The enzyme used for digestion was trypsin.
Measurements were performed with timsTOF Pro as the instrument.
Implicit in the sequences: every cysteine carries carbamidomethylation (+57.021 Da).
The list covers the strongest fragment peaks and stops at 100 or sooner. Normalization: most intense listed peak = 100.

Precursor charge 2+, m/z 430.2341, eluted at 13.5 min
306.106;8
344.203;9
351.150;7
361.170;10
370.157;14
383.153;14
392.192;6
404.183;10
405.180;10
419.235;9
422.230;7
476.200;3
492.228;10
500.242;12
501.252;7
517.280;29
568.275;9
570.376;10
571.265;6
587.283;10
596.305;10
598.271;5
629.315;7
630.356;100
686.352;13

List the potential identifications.
TQIINDR
ID confidence: 90%

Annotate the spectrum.
404.183	y3
500.242	y4-NH3
517.280	y4
630.356	y5

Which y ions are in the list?
y3, y4 and y5.

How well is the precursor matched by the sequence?
Computed m/z 430.2352, giving -2.7 ppm error.

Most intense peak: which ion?
m/z 630.356 = y5; the last 5 residues (IINDR), charge 1+.